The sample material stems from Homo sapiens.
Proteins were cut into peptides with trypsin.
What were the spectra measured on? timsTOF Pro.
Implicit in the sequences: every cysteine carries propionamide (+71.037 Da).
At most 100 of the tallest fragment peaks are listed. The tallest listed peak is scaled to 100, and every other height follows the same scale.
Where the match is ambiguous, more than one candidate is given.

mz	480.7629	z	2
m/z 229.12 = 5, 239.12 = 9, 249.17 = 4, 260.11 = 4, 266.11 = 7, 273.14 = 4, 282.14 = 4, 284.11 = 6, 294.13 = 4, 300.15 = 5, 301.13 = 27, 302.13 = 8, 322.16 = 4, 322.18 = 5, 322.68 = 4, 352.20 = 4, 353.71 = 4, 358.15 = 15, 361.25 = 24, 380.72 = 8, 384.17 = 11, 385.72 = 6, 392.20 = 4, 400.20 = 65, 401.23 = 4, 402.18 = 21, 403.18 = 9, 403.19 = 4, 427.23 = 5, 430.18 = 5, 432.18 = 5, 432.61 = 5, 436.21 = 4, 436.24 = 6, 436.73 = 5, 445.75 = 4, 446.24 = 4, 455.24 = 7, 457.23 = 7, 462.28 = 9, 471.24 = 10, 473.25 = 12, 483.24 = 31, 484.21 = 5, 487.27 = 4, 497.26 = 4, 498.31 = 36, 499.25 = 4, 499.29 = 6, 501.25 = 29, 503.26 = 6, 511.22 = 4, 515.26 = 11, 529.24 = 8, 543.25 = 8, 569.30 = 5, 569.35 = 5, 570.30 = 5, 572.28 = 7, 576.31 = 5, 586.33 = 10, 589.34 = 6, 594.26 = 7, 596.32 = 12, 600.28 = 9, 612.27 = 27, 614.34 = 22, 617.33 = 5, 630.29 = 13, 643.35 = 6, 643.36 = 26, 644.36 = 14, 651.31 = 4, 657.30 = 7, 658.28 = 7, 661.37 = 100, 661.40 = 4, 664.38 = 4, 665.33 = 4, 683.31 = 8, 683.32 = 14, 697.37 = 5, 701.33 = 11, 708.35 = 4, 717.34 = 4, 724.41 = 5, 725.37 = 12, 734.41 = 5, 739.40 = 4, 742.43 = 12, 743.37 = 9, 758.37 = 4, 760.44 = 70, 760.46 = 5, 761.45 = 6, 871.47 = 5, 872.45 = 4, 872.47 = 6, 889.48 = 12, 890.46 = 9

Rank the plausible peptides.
{"AEVYHTLK": "99%"}

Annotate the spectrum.
361.25 [y3+ +TLK] | 498.31 [y4+ +H] | 661.37 [y5+ +Y] | 760.44 [y6+ +V] | 380.72 [y6++] | 889.48 [y7+ +E] | 600.28 [b5+] | 701.33 [b6+ +T] | 643.36 [y5-H2O+] | 322.18 [y5-H2O++] | 322.68 [y5-NH3++] | 742.43 [y6-H2O+] | 871.47 [y7-H2O+] | 872.45 [y7-NH3+] | 436.24 [y7-H2O++] | 436.73 [y7-NH3++] | 282.14 [b3-H2O+] | 683.31 [b6-H2O+] | 572.28 [a5+] | 352.20 [internal-HTL] | 400.20 [internal-VYH] | 515.26 [internal-YHTL] | 529.24 [internal-EVYH]

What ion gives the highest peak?
m/z 661.37: y5+, the last 5 residues (YHTLK), charge 1+.

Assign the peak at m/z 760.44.
m/z 760.44, ion y6+, the last 6 residues (VYHTLK), charge 1+.